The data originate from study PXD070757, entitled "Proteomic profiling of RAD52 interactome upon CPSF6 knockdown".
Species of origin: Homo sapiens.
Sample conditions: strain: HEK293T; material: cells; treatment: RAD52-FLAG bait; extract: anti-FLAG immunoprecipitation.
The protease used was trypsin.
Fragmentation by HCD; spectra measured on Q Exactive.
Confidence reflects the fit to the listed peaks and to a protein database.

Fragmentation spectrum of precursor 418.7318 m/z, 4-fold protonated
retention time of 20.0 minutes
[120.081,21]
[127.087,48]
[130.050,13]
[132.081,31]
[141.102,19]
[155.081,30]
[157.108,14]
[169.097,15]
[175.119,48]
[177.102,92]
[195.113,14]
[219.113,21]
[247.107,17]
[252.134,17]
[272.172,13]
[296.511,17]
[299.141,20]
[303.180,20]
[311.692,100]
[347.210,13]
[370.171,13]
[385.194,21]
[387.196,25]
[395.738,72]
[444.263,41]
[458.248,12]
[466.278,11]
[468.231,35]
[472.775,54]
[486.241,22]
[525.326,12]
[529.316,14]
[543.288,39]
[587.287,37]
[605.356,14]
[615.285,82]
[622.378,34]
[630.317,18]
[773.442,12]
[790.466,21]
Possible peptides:
#1 RGGGGTELGPPAPPRPR (very strong)
Mods: none | Chemical formula: C71H118N26O21 | Precursor error: +1.0 ppm | Bond coverage: 11 of 16 | Organism: Homo sapiens | Stretches of unproven order: R1-G5, P14-R15
Assignments:
| m/z | ion |
|---|---|
| 127.09 | int(GP-CO) |
| 141.10 | int(PA-CO) |
| 155.08 | int(GP) |
| 157.11 | y1-H2O+ |
| 169.10 | int(PA) |
| 175.12 | y1+ |
| 195.11 | int(PP) |
| 252.13 | int(GPP) |
| 272.17 | y2+ |
| 296.51 | y8+++ |
| 299.14 | b7-H2O++ |
| 303.18 | y5-NH3++ |
| 311.69 | y5++ |
| 347.21 | y6++ |
| 385.19 | b5+ |
| 395.74 | y7++ |
| 444.26 | y8++ |
| 458.25 | a6+ |
| 468.23 | b6-H2O+ |
| 472.78 | y9++ |
| 486.24 | b6+ |
| 525.33 | y4+ |
| 529.32 | y10++ |
| 587.29 | a7+ |
| 605.36 | y5-NH3+ |
| 615.29 | b7+ |
| 622.38 | y5+ |
| 773.44 | y7-NH3+ |
| 790.47 | y7+ |